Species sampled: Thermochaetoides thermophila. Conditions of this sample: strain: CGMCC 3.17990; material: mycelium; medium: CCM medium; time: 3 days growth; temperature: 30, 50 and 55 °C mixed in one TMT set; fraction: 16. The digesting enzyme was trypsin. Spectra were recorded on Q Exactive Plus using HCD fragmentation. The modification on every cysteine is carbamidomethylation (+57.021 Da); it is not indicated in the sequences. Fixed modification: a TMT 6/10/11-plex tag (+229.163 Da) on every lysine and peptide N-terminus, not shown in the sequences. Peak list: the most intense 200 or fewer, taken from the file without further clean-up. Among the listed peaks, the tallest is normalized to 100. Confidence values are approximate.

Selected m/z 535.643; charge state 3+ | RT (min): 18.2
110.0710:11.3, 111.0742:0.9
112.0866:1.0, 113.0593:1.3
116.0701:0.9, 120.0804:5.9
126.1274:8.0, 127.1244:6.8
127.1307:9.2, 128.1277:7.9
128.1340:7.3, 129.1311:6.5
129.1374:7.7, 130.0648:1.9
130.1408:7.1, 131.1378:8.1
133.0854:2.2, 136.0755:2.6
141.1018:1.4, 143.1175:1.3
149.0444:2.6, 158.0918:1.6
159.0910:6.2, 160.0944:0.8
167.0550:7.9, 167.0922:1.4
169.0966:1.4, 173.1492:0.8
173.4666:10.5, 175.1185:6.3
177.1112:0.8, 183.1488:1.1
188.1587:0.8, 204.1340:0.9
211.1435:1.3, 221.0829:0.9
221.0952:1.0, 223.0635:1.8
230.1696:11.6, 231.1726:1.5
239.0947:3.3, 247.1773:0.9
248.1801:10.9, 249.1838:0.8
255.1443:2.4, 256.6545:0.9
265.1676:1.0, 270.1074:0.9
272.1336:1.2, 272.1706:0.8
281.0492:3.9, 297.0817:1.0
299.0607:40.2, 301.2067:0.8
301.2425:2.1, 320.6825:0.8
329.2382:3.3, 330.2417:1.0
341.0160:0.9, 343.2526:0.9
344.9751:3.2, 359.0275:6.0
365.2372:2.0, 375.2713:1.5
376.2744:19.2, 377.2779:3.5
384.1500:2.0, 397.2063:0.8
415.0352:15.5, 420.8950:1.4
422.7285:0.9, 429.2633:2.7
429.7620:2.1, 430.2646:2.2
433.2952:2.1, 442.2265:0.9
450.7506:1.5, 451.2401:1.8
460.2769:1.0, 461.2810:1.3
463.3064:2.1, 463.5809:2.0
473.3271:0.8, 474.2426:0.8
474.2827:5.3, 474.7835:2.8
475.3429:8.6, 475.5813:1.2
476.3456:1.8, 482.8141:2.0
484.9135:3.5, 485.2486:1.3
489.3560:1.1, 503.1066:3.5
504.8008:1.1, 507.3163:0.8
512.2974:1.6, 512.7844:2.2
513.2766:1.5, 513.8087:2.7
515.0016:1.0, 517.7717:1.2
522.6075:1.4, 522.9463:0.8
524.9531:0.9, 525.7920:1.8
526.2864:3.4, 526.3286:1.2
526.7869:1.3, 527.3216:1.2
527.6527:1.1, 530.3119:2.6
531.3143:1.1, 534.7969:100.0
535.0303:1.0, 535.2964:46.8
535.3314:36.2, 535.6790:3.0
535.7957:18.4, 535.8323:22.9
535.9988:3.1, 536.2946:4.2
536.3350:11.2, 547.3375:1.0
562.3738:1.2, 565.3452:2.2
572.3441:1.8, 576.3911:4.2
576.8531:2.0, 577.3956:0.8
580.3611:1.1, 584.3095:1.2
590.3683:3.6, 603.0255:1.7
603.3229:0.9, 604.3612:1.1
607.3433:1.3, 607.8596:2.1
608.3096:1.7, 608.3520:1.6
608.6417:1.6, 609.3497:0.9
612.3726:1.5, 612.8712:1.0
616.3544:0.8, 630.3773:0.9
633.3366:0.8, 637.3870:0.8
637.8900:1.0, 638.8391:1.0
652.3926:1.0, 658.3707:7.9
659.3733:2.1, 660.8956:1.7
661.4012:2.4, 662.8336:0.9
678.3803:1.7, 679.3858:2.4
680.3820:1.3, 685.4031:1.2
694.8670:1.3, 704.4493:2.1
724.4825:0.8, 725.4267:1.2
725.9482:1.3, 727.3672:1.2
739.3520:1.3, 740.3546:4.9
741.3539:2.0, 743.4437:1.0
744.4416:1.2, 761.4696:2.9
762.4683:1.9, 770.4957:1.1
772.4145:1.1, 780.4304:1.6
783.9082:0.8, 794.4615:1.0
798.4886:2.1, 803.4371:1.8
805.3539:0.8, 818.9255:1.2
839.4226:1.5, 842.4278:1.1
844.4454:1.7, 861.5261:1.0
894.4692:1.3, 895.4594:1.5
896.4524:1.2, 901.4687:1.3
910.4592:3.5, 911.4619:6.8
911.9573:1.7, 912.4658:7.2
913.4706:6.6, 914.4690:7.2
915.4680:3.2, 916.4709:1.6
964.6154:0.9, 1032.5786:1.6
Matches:
1. AQTQWGQTVK, 0.99
Modifications: only the fixed ones | Formula: C66[13C]8H119N17[15N]2O20 | Monoisotopic mass: 1603.9088 Da | Explained intensity: 22% | Bonds covered: 9 of 9 | Protein match: Glucoamylase (CTHT_0002240, G0RZA2) | Protein positions: 573-582 | Precursor neutral mass: 1603.907 Da | Order not shown by the fragments: none
Peak annotations: 126.1274 = reporter; 127.1244 = reporter; 127.1307 = reporter; 128.1277 = reporter; 128.1340 = reporter; 129.1311 = reporter; 129.1374 = reporter; 130.1408 = reporter; 131.1378 = reporter; 159.0910 = imm(W); 160.0944 = imm(W) 13C; 230.1696 = whole tag; 231.1726 = whole tag 13C; 301.2067 = b1; 376.2744 = y1; 377.2779 = y1 13C; 429.2633 = b2; 474.2827 = y6^2; 474.7835 = y6^2 13C; 475.3429 = y2; 476.3456 = y2 13C; 512.2974 = b3-H2O; 530.3119 = b3; 531.3143 = b3 13C; 576.3911 = y3; 577.3956 = y3 13C; 630.3773 = a4; 658.3707 = b4; 659.3733 = b4 13C; 704.4493 = y4; 744.4416 = y5-NH3; 761.4696 = y5; 762.4683 = y5 13C; 844.4454 = b5; 901.4687 = b6